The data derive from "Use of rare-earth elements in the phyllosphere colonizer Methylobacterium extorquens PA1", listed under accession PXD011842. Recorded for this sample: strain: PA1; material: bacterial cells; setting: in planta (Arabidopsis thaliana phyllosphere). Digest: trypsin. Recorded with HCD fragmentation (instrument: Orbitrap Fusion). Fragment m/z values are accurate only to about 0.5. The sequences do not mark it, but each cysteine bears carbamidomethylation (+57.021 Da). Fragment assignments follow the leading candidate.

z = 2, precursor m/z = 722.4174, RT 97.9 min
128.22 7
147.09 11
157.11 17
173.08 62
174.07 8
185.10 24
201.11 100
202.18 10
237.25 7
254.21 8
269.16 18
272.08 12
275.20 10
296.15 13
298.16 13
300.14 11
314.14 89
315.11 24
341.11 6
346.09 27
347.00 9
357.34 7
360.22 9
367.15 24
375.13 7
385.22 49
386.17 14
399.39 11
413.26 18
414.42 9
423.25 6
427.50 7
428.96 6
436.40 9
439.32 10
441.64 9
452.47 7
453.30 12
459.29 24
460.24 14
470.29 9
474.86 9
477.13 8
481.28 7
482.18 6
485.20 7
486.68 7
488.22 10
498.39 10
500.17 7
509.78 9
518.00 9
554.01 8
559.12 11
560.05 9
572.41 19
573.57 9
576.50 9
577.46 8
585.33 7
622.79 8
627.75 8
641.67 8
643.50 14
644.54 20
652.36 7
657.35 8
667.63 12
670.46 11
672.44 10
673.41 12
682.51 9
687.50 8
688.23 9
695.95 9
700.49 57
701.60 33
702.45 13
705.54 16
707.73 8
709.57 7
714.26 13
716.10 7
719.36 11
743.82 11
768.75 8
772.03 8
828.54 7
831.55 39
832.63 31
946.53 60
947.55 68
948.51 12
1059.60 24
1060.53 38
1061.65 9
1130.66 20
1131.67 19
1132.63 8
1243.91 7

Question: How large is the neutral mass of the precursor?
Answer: Neutral mass = 2 × (m/z − 1.00728) = 1442.820 Da.

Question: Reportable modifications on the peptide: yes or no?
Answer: No.

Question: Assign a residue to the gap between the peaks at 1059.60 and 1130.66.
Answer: The residue mass of alanine (A) is 71.04, which matches the gap of 71.06.

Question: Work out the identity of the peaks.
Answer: y1 +K at 147.09; y3 +GA at 275.20; y4 +A at 346.09; y5 +I at 459.29; y6 +L at 572.41; y7 +A at 643.50; y8 +G at 700.49; y9 +M at 831.55; y10 +D at 946.53; y11 +L at 1059.60; y12 +A at 1130.66; b2 +SL at 201.11; b3 +L at 314.14; b4 +A at 385.22; b5 +L at 498.39; b3-H2O at 296.15; b4-H2O at 367.15; b5-NH3 at 481.28; a2 at 173.08; a4 at 357.34; a5 at 470.29; a6 at 585.33; b4 M+1 at 386.17; y6 M+1 at 573.57; y8 M+1 at 701.60

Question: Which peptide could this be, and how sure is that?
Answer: {"SLLALDMGALIAGAK": "secure"}